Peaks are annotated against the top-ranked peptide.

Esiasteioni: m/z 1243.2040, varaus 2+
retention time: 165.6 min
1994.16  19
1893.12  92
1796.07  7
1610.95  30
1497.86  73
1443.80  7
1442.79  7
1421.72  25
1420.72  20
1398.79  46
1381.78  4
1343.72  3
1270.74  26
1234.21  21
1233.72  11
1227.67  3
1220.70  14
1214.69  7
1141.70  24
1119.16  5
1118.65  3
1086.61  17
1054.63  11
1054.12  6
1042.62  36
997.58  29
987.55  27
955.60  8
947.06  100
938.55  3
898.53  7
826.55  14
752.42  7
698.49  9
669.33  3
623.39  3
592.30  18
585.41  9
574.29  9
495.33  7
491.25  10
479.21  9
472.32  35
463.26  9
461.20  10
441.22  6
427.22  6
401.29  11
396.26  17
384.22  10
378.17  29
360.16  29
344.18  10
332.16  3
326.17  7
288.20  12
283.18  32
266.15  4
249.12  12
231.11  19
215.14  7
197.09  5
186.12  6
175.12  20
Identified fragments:
175.12,y1
215.14,internal IT
231.11,b2-18
249.12,b2
288.20,y2
326.17,internal TEI-18
344.18,internal TEI
360.16,b3-18
378.17,b3
401.29,y3
463.26,a4
472.32,y4
491.25,b4
574.29,b5-18
585.41,y5
592.30,b5
698.49,y6
826.55,y7
938.55,y16-18^2+
955.60,y8
1042.62,y9
1054.63,y18^2+
1119.16,y19^2+
1141.70,y10
1234.21,precursor-18^2+
1270.74,y11
1381.78,y12-17
1398.79,y12
1497.86,y13
1610.95,y14
Match: FTEITPK[Carboxymethyl]IVQEVSEQLIALLR
Reliability: 75%

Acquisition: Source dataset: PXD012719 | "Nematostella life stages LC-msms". Sample origin: Nematostella vectensis. Protease used: trypsin. These are HCD spectra acquired on Q Exactive.